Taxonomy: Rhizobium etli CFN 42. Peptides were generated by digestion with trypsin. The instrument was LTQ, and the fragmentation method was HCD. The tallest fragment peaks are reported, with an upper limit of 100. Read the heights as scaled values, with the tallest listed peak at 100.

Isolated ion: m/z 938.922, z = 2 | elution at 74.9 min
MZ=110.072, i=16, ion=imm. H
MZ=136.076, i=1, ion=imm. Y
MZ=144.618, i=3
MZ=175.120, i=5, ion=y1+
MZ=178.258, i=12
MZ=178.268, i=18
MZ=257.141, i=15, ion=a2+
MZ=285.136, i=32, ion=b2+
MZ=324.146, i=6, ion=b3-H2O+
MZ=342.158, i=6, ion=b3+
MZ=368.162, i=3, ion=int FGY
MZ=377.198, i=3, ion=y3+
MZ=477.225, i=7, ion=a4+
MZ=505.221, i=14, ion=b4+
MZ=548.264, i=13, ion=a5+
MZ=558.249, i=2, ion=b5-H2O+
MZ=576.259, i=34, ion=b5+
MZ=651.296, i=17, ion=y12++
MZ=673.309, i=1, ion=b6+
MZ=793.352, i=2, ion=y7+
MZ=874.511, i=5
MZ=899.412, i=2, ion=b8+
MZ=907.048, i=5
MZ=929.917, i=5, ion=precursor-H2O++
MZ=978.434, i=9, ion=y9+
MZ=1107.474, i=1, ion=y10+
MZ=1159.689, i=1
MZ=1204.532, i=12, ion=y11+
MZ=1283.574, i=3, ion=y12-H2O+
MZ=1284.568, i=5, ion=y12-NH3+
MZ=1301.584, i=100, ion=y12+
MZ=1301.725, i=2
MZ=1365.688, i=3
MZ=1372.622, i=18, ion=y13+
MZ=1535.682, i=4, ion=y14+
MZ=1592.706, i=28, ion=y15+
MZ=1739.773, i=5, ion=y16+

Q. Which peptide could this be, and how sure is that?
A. HFGYAPPEGQSEAEMAR
Probability: 99%

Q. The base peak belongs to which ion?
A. Identity of m/z 1301.584: y12+ - the last 12 residues (PPEGQSEAEMAR), charge 1+.

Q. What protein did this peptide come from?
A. Probable alkanal monooxygenase (Bacterial liciferase alpha chain) like protein (RHE_CH02675, Q2K6U0), residues 123 to 139.

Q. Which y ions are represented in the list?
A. y1, y3, y7, y9, y10, y11, y12, y13, y14, y15 and y16.